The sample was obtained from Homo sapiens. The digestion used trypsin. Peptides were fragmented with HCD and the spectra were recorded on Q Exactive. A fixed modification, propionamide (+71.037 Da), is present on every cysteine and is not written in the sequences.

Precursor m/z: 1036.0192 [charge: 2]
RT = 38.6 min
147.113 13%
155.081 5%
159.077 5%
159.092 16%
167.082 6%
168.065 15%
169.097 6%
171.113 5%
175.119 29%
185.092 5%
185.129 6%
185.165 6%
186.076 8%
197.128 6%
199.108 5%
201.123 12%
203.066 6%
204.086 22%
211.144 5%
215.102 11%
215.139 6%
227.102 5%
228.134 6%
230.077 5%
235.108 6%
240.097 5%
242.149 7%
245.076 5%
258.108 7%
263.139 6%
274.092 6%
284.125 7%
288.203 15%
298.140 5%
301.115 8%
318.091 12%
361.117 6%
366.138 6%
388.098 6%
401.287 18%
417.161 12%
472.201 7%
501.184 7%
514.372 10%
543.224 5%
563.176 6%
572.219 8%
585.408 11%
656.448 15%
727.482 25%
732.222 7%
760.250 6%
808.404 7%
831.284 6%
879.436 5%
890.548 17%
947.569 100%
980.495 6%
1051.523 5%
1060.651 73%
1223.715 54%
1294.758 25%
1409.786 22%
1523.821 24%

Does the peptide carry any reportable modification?
Nope.

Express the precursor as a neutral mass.
2070.024 Da, found by subtracting 1.00728 from the m/z and multiplying the difference by 2.

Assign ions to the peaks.
y1 +R at 175.119, y2 +L at 288.203, y3 +I at 401.287, y4 +I at 514.372, y5 +A at 585.408, y6 +A at 656.448, y7 +A at 727.482, y8 +Y at 890.548, y9 +G at 947.569, y10 +L at 1060.651, y11 +Y at 1223.715, y12 +A at 1294.758, y13 +D at 1409.786, y14 +N at 1523.821, b2 +VD at 215.102, b4 +SD at 417.161, b3-H2O at 284.125, b7-NH3 at 760.250, b8-NH3 at 831.284, int(LG) at 171.113, int(AI) at 185.129, int(DS) at 203.066, int(ND) at 230.077, int(AY) at 235.108, int(NDA) at 301.115, int(DSD) at 318.091, int(DMN) at 361.117

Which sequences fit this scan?
VDSDMNDAYLGYAAAIILR
Probability: 0.90

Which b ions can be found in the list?
b2 and b4.

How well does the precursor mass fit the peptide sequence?
With a calculated m/z of 1036.0119, the error comes to +7.1 ppm.

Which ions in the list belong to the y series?
y1, y2, y3, y4, y5, y6, y7, y8, y9, y10, y11, y12, y13 and y14.